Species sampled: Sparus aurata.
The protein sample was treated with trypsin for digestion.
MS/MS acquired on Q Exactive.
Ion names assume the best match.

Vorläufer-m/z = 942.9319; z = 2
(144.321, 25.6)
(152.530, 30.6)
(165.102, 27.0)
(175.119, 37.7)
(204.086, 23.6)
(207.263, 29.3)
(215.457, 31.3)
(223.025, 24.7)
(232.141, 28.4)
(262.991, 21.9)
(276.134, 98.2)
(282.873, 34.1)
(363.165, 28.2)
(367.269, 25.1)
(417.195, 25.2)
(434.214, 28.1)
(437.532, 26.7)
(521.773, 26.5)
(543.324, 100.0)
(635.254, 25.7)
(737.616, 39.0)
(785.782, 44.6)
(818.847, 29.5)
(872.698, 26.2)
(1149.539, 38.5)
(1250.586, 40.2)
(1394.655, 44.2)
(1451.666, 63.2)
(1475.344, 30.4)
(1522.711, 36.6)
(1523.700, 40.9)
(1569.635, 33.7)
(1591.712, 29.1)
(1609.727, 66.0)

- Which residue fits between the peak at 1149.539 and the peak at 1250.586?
  The gap is 101.047, which matches threonine (T), residue mass 101.048.

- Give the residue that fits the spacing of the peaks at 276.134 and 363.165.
  The gap equals 87.031 and corresponds to serine (S), which has a residue mass of 87.032.

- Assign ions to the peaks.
  175.119: y1 | 232.141: y2 | 543.324: y5 | 1149.539: y11 | 1250.586: y12 | 1451.666: y15 | 1522.711: y16 | 1609.727: y17 | 276.134: b2 | 363.165: b3 | 1591.712: y17-18

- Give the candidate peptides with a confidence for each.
  FQSAGGSTDESSSTPTIGR
Posterior probability: 0.99
Also possible: none in contention

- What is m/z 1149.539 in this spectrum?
  m/z 1149.539 is y11: the last 11 residues (DESSSTPTIGR), charge 1+.

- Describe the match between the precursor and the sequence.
  Error -0.2 ppm vs. calculated m/z 942.9321.